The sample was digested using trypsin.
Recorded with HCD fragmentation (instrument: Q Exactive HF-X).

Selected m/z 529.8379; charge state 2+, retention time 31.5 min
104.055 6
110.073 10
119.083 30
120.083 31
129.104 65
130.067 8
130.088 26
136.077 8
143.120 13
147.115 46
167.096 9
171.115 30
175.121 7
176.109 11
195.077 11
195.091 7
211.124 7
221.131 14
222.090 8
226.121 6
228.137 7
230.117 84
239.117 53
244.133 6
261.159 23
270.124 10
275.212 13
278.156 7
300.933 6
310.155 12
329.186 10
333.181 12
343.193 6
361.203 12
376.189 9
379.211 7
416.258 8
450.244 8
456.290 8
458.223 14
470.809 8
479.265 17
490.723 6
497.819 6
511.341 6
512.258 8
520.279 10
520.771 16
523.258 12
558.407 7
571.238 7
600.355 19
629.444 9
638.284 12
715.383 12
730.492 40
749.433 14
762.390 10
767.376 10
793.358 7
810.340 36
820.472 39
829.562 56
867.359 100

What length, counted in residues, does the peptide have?
It has 10 residues.

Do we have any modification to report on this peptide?
No, there is none to report.

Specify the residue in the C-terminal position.
Lysine (K).

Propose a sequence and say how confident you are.
TQVTAALVKK (confidence 99%)

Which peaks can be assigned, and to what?
129.104 -> y_1-H2O; 130.088 -> y_1-NH3; 147.115 -> y_1; 226.121 -> int. TAA-H2O; 230.117 -> b_2; 244.133 -> int. TAA; 275.212 -> y_2; 329.186 -> b_3; 558.407 -> y_5; 629.444 -> y_6; 730.492 -> y_7; 829.562 -> y_8

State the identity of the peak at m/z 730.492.
The peak at m/z 730.492 is assigned to y_7, which represents the last 7 residues (TAALVKK), charge 1+.